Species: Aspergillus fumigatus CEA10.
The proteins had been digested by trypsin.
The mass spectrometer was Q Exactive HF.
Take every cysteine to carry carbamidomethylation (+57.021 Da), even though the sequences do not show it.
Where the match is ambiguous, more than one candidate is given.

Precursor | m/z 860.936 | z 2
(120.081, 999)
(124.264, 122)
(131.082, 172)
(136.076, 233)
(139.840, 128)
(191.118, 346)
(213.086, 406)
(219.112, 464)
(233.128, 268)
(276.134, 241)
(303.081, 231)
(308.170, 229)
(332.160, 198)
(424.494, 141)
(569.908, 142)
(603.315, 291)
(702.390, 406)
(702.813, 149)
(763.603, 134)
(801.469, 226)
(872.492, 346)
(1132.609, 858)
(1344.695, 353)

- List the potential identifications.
  FAGTPDPYAVVSLNNR, probability 99%

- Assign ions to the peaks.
  120.081 F immonium | 136.076 Y immonium | 191.118 a(2) | 213.086 int PD | 219.112 b(2) | 276.134 b(3) | 332.160 int PYA | 603.315 y(5) | 702.390 y(6) | 872.492 y(8) | 1132.609 y(10) | 1344.695 y(12)

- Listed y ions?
  y5, y6, y8, y10 and y12.

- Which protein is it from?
  Uncharacterized protein (KXV57_007880, A0A229XT69), residues 480 to 495.

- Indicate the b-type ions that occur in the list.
  b2 and b3.